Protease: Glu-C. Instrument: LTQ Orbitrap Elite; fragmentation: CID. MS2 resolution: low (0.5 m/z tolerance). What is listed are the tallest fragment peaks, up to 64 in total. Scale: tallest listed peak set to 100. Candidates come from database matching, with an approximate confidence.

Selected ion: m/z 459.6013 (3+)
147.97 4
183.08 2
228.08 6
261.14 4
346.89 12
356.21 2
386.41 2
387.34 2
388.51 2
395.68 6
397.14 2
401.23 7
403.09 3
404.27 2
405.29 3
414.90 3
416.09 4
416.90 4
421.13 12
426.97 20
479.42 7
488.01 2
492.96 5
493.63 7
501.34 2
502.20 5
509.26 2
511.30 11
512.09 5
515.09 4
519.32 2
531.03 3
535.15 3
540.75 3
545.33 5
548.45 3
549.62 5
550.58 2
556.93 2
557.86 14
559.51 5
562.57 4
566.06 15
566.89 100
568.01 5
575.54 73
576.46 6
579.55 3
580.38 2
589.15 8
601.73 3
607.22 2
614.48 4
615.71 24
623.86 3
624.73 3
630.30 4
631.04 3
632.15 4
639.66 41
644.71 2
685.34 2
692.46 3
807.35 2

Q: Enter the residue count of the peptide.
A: 11 residues in total.

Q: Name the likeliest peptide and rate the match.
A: {"VKQTLDRKFLE": "99%"}

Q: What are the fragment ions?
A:
147.97  y1+
228.08  b2+
261.14  y2+
346.89  y5++
356.21  b3+
426.97  y10+++
511.30  y8++
575.54  y9++
615.71  b10++
639.66  y10++
685.34  b6+
692.46  y5+
807.35  y6+

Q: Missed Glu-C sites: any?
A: Missed cleavages: none.

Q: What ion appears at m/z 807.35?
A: m/z 807.35 is y6+: the last 6 residues (DRKFLE), charge 1+.